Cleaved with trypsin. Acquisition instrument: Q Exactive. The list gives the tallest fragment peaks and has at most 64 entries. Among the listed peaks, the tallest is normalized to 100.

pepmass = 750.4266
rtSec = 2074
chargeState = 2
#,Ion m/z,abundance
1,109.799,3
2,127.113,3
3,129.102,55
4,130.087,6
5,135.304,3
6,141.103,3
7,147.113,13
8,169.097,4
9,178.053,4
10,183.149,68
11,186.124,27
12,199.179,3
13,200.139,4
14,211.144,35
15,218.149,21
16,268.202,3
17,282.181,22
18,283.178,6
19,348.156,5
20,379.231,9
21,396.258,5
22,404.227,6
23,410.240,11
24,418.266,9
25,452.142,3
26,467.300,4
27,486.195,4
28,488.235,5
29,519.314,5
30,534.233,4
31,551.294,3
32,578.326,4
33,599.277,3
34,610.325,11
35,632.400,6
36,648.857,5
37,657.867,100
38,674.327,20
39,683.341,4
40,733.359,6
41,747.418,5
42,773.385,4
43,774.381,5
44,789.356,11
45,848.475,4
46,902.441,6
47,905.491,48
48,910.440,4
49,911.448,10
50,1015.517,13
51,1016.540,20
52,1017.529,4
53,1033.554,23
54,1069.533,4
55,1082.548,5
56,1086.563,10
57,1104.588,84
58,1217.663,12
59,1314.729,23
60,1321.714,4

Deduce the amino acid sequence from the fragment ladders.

Charge 2+ and m/z 750.4266 put the neutral mass of the precursor at 1498.839 Da.

y series | from C-terminus | start H2O + H+ (19.018):
y1 147.113: +128.095 = K
y2 218.149: +71.036 = A
y4 418.266: +200.117 = a mass that would fit L/I + S, or T + V
y5 519.314: +101.048 = T
y6 632.400: +113.086 = L/I
y7 747.418: +115.018 = D
y8 848.475: +101.057 = T
y9 905.491: +57.016 = G
y10 1033.554: +128.063 = Q
y11 1104.588: +71.034 = A
y12 1217.663: +113.075 = L/I
y13 1314.729: +97.066 = P
Subtracting the last y ion from MH+: 185.12 = a mass that would fit G + K

Take a proton (1.007) as the start and read the b series from the N-terminus:
b2 186.124: +185.117 = a mass that would fit G + K
b3 283.178: +97.054 = P
b4 396.258: +113.080 = L/I
b5 467.300: +71.042 = A

These singly charged ions give only part of the sequence: [gap 185.117]PLAQGTDLT[gap 200.117]AK. L stands for leucine or isoleucine, which have the same mass.

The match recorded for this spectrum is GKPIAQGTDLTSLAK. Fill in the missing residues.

185.117 = GK (calculated 185.116)
200.117 = SL (calculated 200.116)
The whole peptide comes to 1498.836 Da, against 1498.839 measured.

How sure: very strong
Peak annotations: 657.867 y(13)++; 1104.588 y(11); 183.149 PI-CO internal; 129.102 y(1)-H2O; 905.491 y(9); 211.144 PI internal; 186.124 b(2); 1033.554 y(10); 1314.729 y(13); 282.181 PIA internal; 218.149 y(2); 1016.540 y(10)-NH3; 147.113 y(1); 1217.663 y(12); 410.240 PIAQ internal; 1086.563 y(11)-H2O; 418.266 y(4); 379.231 b(4)-NH3; 632.400 y(6); 130.087 y(1)-NH3; 283.178 b(3); 648.857 y(13)-H2O++; 396.258 b(4); 519.314 y(5); 747.418 y(7); 169.097 b(2)-NH3; 578.326 b(6)-NH3; 467.300 b(5); 848.475 y(8); 200.139 y(2)-H2O
Looks chimeric with: DGNQALIDPM[+15.9949]SPAR/2 at m/z 750.86, with 486.195 b(5); 599.277 b(6); 674.327 y(6); 789.356 y(7); 902.441 y(8); 1015.517 y(9)